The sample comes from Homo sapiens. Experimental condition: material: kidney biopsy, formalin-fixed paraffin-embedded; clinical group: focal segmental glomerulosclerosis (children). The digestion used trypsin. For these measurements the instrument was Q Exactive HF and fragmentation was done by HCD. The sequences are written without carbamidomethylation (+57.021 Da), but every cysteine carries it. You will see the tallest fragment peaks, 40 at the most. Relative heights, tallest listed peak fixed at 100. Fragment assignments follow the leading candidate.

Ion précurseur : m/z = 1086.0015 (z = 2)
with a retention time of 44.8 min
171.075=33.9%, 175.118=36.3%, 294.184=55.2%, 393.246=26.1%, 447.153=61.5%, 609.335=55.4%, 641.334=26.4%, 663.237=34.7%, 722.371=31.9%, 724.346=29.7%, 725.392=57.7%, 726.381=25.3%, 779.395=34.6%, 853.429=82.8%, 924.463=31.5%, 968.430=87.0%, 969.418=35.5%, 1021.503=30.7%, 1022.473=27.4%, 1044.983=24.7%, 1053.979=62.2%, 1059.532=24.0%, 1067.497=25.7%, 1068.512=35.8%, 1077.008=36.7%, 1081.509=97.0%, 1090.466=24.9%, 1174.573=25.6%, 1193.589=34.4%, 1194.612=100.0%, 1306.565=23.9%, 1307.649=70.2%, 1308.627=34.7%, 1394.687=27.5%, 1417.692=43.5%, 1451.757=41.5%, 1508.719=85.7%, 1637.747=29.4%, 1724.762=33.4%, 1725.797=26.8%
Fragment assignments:
294.184  y2
393.246  y3
609.335  y5
724.346  y6
968.430  y8
1081.509  y9
1194.612  y10
1307.649  y11
1394.687  y12
726.381  y13^2
1508.719  y14
447.153  b4
663.237  b6
1090.466  b11
Best match: PSM[+15.9949]DSEGGSLLLDEDSEVFK
Probability correct: 70%
Next best: P[+15.9949]SMDSEGGSLLLDEDSEVFK (25%)
Protein match: PDZ and LIM domain protein 2 (PDLIM2, Q96JY6)
Taxon: Homo sapiens
Neutral mass: 2169.988 Da